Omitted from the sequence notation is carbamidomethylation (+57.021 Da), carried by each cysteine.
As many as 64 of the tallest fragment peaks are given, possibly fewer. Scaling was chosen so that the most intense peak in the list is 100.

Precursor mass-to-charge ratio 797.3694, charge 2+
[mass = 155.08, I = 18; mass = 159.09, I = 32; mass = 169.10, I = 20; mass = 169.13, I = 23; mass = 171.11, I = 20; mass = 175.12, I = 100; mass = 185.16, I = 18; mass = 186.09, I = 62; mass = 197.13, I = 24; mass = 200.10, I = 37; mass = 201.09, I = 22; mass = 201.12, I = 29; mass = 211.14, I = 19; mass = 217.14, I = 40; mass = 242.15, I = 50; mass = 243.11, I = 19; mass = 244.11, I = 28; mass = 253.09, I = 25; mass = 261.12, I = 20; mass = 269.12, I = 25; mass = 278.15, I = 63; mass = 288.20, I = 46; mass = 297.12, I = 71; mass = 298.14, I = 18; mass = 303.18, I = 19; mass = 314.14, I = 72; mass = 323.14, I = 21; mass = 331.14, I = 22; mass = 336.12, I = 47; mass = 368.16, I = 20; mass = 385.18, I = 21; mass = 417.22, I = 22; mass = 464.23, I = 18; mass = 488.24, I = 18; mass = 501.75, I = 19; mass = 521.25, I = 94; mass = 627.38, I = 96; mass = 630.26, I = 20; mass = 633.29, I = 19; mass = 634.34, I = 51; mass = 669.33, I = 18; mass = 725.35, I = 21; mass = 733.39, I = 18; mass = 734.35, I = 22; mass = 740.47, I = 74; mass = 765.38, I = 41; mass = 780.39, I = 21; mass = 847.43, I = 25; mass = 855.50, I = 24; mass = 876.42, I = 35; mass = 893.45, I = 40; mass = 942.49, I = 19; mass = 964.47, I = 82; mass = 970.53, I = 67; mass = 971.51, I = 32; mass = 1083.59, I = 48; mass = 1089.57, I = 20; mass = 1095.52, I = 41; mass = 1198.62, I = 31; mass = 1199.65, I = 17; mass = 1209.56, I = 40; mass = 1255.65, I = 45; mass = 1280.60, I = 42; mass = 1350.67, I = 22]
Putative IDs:
#1 ANQANMAQMLGWMK, probability 0.99
Chemical formula: C67H108N20O19S3
Calculated mass: 1592.7262 Da
Precursor mass error: -1.2 ppm
Matched intensity: 39%
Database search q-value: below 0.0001
Taxon: Cupriavidus metallidurans
Observed mass: 1592.724 Da
Residues whose order the peaks leave open: A1-N2, M13-K14
Peak annotations: 159.09 [imm W], 186.09 [b2], 261.12 [y2-NH3], 278.15 [y2], 297.12 [b3-NH3], 314.14 [b3], 368.16 [b4-NH3], 385.18 [b4], 464.23 [y3], 488.24 [int. MLGW], 521.25 [y4], 630.26 [b6], 634.34 [y5], 765.38 [y6], 876.42 [y7-NH3], 893.45 [y7], 964.47 [y8], 1095.52 [y9], 1209.56 [y10], 1280.60 [y11]

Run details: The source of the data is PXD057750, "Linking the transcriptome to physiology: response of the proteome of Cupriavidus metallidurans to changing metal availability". Material from Cupriavidus metallidurans CH34 was analysed. Sample conditions: medium: Tris-buffered mineral salt medium with sodium gluconate. Protein digestion was performed with trypsin. Fragmentation was carried out by HCD, with Orbitrap Exploris 480 as the instrument.